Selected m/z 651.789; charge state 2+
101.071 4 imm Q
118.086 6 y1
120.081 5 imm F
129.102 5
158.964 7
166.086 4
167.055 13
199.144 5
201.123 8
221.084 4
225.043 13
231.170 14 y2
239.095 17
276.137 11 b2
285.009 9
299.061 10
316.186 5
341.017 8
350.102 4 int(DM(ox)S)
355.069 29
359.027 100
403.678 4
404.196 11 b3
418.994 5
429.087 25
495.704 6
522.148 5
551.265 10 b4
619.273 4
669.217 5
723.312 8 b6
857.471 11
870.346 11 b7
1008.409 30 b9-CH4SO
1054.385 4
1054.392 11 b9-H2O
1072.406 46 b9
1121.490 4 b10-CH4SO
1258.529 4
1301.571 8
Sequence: M(ox)KQFGDM(ox)SDLV (0.99)
Explained intensity: 36%; Backbone bonds with an ion: 7 of 10; From protein: Uncharacterized protein (NVIE_025910, A0A060HUX3); Residues: 178-188; Precursor neutral mass: 1301.563 Da; Order taken from the database: M1-K2, G5-D6, S8-D9

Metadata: This one is from Nitrososphaera viennensis EN76. Conditions of this sample: strain: EN76; material: membrane fraction; medium: freshwater medium with ammonium chloride and pyruvate; setting: continuous bioreactor culture; extract: n-dodecyl-beta-D-maltoside solubilised membrane proteins, gel bands. enzyme=trypsin. Analysis was carried out on Q Exactive HF. Peaks come from MaxQuant's processed lists, in which most multiply charged fragments are given as 1+.